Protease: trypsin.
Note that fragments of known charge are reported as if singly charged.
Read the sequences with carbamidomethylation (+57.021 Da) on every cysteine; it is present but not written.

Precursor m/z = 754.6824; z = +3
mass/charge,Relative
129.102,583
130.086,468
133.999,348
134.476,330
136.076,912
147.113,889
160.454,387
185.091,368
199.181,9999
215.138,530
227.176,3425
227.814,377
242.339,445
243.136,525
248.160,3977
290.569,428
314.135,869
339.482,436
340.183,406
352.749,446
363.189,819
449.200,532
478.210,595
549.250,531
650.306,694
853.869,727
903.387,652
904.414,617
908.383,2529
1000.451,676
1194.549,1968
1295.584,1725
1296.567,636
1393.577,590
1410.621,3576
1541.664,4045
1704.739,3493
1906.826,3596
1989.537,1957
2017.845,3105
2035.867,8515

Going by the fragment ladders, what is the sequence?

The neutral mass is 2261.025 Da for the 3+ precursor at m/z 754.6824.

y series, reading in from the C-terminus, initial value water plus a proton (19.018):
y1 147.113: +128.095 = K
y2 248.160: +101.047 = T
y3 363.189: +115.029 = D
y4 478.210: +115.021 = D
y5 549.250: +71.040 = A
y6 650.306: +101.056 = T
y8 908.383: +258.077 = maybe E + E
y? 1194.549: +286.166 = a gap, left open
y? 1295.584: +101.035 = T
y? 1410.621: +115.037 = D
y? 1541.664: +131.043 = M
y? 1704.739: +163.075 = Y
y? 1906.826: +202.087 = a gap that could be A + M, or T + T
y? 2035.867: +129.041 = E
From the last y ion to the intact peptide (MH+): 226.17 = maybe L/I + L/I

Putting the steps together: (226.17 Da)E(202.087 Da)YMDT(286.166 Da)(258.077 Da)TADDTK. This is not a full sequence.

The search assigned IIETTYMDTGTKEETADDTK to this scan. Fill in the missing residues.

- II: calculated 226.168, observed 226.17
- TT: calculated 202.095, observed 202.087
- GTK: calculated 286.164, observed 286.166
- EE: calculated 258.085, observed 258.077
Total: 2261.026 Da calculated, 2261.025 Da from the precursor.

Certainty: near certain
Ions assigned:
y1-H2O 129.102
y1-NH3 130.086
Y immonium 136.076
y1 147.113
a2 199.181
int. IE-CO 215.138
b2 227.176
int. IE 243.136
y2 248.160
y3 363.189
y4 478.210
y5 549.250
y6 650.306
y16^2 903.387
y8 908.383
y11 1194.549
y12 1295.584
y13 1410.621
y14 1541.664
y15 1704.739
y17 1906.826
y18-H2O 2017.845
y18 2035.867